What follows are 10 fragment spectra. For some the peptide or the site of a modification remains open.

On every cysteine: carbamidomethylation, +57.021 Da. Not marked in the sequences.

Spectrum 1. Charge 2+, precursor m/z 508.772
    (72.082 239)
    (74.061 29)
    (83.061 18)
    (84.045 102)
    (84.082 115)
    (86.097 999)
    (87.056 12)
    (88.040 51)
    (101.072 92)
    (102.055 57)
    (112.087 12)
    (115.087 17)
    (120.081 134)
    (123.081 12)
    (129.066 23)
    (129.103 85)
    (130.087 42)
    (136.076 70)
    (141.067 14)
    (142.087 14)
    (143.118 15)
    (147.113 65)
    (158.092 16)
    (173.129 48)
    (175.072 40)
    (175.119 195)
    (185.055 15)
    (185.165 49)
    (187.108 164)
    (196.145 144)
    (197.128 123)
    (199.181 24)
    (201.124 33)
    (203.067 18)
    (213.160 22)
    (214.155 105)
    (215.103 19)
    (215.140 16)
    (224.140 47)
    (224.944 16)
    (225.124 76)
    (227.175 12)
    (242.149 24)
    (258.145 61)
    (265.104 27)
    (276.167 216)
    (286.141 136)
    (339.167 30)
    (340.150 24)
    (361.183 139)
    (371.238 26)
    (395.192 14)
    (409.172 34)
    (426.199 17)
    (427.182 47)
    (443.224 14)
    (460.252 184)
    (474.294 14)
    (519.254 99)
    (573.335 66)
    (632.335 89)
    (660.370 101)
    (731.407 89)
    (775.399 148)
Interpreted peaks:
72.082 → imm. V
84.045 → imm. E-H2O
86.097 → imm. L/I
88.040 → imm. D
101.072 → a1
102.055 → imm. E
112.087 → imm. R-NH3
158.092 → y1-NH3
173.129 → int SI-CO
175.072 → int DS-CO
175.119 → y1
185.055 → int DS-H2O
185.165 → int IV-CO
201.124 → int SI
203.067 → int DS
213.160 → int IV
214.155 → a2
224.140 → b2-H2O
225.124 → b2-NH3
242.149 → b2
286.141 → int VGE
339.167 → b3-H2O
340.150 → b3-NH3
361.183 → y3
426.199 → b4-H2O
427.182 → b4-NH3
443.224 → y4-NH3
460.252 → y4
573.335 → y5
660.370 → y6
775.399 → y7
Peptide call: QLDSIVGER
P(correct): 0.90
PTMs: none
Chemical formula: C42H73N13O16

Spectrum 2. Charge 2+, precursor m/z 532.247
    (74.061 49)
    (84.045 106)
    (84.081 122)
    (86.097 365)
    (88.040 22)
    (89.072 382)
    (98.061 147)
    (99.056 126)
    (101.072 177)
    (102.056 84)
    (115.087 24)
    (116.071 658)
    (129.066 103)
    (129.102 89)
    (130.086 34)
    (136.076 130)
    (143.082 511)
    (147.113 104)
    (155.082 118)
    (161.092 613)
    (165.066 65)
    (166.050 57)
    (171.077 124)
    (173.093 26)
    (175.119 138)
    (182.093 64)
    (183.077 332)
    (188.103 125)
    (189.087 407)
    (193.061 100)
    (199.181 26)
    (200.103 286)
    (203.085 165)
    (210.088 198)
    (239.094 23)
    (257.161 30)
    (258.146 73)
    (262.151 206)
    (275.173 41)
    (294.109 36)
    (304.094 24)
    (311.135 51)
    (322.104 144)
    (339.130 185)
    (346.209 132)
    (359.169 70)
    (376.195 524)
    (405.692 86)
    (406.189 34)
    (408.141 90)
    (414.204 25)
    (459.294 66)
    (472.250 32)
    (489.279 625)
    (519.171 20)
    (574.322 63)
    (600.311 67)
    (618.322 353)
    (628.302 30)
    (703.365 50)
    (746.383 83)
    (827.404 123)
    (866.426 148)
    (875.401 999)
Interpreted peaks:
84.045 → imm. E-H2O
86.097 → imm. L/I
101.072 → imm. Q
102.056 → imm. E
143.082 → a2
171.077 → b2
175.119 → y1
262.151 → y2
359.169 → y3-NH3
376.195 → y3
472.250 → y4-NH3
489.279 → y4
600.311 → y5-H2O
618.322 → y5
746.383 → y6
875.401 → y7-H2O
Peptide call: ST[Dehydrated]M[Oxidation]QELNSR
P(correct): 0.40
Also possible: S[Dehydrated]TM[Oxidation]QELNSR, 0.20; STM[Oxidation]QE[Dehydrated]LNSR, 0.10; something else, 0.30
Same sequence; the site is what is uncertain.

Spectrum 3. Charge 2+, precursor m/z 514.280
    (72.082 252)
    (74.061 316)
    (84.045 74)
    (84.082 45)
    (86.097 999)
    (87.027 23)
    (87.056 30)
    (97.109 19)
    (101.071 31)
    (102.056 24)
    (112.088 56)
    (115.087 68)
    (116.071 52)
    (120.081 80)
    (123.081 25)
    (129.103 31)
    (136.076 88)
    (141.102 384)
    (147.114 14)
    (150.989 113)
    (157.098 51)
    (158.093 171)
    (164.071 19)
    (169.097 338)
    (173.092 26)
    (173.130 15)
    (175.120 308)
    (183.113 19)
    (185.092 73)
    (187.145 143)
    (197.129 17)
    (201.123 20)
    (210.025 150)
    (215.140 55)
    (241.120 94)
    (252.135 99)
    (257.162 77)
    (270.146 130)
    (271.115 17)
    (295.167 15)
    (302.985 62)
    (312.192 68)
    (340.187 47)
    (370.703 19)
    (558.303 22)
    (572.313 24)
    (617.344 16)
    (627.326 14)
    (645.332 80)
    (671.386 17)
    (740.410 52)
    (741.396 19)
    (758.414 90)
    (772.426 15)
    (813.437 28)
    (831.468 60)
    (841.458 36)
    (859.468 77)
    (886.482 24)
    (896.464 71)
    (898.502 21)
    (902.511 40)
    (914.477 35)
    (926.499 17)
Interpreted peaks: nothing assigned
Peptide call: no reliable match

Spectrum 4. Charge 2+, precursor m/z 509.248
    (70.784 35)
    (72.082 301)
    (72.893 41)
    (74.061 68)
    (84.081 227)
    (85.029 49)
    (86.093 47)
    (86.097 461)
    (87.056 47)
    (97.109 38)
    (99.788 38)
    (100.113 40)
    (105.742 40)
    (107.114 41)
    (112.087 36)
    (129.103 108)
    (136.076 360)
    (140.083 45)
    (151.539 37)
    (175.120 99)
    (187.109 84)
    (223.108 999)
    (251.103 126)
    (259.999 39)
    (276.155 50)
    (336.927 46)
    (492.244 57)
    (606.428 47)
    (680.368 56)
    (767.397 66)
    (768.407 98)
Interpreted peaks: nothing assigned
Peptide call: unassigned

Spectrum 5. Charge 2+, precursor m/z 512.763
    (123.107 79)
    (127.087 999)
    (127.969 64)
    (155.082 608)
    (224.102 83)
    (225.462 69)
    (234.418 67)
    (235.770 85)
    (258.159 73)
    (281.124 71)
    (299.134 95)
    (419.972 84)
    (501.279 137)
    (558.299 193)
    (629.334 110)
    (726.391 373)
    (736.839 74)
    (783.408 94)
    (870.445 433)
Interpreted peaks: nothing assigned
Peptide call: unknown

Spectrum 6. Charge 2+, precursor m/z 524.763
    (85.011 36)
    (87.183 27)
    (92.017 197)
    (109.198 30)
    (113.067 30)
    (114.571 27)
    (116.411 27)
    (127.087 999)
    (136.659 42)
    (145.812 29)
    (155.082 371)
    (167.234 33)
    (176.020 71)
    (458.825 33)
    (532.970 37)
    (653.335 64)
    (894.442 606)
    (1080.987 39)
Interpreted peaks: nothing assigned
Peptide call: not identified

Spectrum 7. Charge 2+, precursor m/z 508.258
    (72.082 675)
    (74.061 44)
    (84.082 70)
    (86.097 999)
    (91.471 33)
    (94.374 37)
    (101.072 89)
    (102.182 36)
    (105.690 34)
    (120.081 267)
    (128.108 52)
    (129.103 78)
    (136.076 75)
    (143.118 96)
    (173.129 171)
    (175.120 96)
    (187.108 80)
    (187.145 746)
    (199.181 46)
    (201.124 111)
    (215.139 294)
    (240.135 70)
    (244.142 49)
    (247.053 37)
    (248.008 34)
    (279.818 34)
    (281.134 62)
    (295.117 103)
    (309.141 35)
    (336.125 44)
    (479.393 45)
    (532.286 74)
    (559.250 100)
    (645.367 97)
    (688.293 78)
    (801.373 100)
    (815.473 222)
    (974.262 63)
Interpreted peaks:
74.061 → a1
86.097 → imm. L/I
175.120 → y1
187.145 → a2
215.139 → b2
244.142 → y2
559.250 → y5
688.293 → y6
801.373 → y7
Peptide call: TLLEGEES[Dehydrated]R
P(correct): 0.80
Also possible: something else, 0.20

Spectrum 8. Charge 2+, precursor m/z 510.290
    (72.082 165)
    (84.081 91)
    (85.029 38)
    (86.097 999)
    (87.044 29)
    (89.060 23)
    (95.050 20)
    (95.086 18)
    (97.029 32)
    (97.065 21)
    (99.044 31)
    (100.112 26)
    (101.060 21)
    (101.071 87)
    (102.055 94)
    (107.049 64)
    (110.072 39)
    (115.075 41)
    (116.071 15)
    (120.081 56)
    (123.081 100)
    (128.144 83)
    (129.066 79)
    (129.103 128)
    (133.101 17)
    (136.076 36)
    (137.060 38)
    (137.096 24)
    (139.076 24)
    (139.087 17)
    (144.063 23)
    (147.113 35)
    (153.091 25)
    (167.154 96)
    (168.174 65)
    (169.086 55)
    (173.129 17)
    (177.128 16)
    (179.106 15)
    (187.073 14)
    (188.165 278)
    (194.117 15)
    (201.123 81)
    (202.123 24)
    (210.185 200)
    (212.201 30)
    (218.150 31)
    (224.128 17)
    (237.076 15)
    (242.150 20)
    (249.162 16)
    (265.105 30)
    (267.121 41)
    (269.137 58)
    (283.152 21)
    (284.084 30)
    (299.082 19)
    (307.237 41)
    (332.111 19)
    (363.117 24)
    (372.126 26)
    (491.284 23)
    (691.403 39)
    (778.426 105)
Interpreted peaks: nothing assigned
Peptide call: unassigned

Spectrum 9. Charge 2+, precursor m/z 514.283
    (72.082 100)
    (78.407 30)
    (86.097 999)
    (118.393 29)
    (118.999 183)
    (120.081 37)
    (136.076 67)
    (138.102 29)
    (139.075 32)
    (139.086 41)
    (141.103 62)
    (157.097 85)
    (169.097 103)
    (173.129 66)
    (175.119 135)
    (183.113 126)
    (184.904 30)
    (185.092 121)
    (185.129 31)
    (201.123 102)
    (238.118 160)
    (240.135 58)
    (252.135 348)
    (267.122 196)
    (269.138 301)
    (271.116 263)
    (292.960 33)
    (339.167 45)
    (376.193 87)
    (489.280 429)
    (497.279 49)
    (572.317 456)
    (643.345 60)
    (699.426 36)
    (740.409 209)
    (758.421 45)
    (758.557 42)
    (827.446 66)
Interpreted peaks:
86.097 → imm. L/I
141.103 → int PA-CO
157.097 → int SP-CO
169.097 → int PA
173.129 → a2
175.119 → y1
183.113 → b2-H2O
185.092 → int SP
201.123 → b2
252.135 → int PAT[Dehydrated]
339.167 → int SPAT[Dehydrated]
376.193 → y3
489.280 → y4
572.317 → y5
643.345 → y6
740.409 → y7
827.446 → y8
Peptide call: LSSPAT[Dehydrated]LNSR
P(correct): 0.90
PTMs: dehydration on T6
Chemical formula: C43H74N14O15

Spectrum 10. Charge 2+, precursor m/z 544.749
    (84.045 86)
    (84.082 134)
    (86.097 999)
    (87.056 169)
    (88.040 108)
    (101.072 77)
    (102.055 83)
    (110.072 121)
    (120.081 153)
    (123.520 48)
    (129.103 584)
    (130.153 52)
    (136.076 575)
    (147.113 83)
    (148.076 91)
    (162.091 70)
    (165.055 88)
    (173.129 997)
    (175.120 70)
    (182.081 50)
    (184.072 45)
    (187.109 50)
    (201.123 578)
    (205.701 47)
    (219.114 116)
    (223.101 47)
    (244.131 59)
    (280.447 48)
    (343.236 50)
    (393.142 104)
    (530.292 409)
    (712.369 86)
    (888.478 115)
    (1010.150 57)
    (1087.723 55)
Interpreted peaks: nothing assigned
Peptide call: no peptide assigned

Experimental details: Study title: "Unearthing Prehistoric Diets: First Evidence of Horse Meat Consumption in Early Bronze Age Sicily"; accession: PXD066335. The biological source of the sample is Homo sapiens. The proteins underwent trypsin digestion. Run on Q Exactive Plus. Charge deconvolution was applied to those fragments whose charge was readable.